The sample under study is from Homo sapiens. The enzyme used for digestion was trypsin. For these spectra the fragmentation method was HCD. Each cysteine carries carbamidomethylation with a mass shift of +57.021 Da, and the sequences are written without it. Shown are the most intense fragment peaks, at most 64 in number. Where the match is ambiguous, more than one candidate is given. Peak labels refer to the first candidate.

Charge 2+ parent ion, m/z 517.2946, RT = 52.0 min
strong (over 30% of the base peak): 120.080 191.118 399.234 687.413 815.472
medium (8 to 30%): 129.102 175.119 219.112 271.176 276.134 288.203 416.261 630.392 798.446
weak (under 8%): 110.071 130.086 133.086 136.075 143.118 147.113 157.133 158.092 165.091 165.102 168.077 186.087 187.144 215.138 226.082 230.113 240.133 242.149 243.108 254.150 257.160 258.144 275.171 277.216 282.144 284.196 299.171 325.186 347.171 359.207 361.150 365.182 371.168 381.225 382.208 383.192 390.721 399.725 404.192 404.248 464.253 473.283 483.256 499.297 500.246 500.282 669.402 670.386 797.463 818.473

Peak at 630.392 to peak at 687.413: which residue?
The two peaks differ by 57.021; this matches glycine (G), residue mass 57.021.

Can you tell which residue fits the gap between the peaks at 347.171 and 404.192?
Gap 57.021: glycine (G), residue mass 57.021.

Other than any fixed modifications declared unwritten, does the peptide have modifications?
Nope.

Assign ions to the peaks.
175.119 = y1+, 288.203 = y2+, 416.261 = y3+, 630.392 = y5+, 687.413 = y6+, 815.472 = y7+, 219.112 = b2+, 347.171 = b3+, 404.192 = b4+, 158.092 = y1-NH3+, 271.176 = y2-NH3+, 399.234 = y3-NH3+, 499.297 = y4-H2O+, 500.282 = y4-NH3+, 669.402 = y6-H2O+, 670.386 = y6-NH3+, 797.463 = y7-H2O+, 798.446 = y7-NH3+, 399.725 = y7-NH3++, 500.246 = b5-NH3+, 191.118 = a2+, 186.087 = int(QG), 187.144 = int(LT-CO), 215.138 = int(LT), 230.113 = int(TQ), 242.149 = int(QL), 276.134 = int(FQ), 299.171 = int(QGL), 120.080 = immonium F

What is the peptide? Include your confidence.
AFQGLTQLR 0.99

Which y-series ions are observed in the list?
y1, y2, y3, y5, y6 and y7.

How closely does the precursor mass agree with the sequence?
We calculate m/z 517.2931, so the error is +2.9 ppm.